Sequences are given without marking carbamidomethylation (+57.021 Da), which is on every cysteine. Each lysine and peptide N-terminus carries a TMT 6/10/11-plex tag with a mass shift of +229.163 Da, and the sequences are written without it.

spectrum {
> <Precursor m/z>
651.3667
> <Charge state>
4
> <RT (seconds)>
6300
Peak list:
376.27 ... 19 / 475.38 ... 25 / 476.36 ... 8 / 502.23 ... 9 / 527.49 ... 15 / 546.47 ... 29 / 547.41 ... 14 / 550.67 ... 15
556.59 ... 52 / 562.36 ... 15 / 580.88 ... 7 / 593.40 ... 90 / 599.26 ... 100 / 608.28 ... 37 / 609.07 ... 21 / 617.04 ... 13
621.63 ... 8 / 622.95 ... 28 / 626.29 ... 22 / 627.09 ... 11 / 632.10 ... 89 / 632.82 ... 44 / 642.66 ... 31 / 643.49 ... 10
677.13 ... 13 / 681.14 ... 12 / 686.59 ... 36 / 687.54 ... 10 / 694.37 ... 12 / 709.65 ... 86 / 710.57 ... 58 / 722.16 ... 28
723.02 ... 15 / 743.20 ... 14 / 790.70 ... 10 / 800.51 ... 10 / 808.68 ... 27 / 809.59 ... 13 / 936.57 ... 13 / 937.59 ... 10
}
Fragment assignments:
ion	m/z
y1 +K	376.27
y2 +V	475.38
y3 +A	546.47
y4 +Y	709.65
y5 +V	808.68
y6 +Q	936.57
y8++ +HS	580.88
y10++ +LN	694.37
y12++ +PD	800.51
b9++	608.28
b11++ +LN	722.16
b12++ +H	790.70
b13+++ +S	556.59
b15+++ +QV	632.10
b16+++ +Y	686.59
y11-H2O++ or b18+++	743.20
y2 isotope	476.36
y3 isotope	547.41
y5 isotope	809.59
ID: RFTAQGLPDLNHSQVYAVK
Chance of being right: 99%
Runners-up: none found
Error: -2.2 ppm
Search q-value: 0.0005
Source protein: Regulator of nonsense transcripts 1 (UPF1, Q92900)
Position in protein: 473-491

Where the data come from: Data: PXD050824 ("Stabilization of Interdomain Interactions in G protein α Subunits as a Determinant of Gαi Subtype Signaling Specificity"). Sample source (organism): Homo sapiens. Protease used: trypsin. Instrument: Orbitrap Fusion; fragmentation: CID. MS2 resolution: low (0.5 m/z tolerance).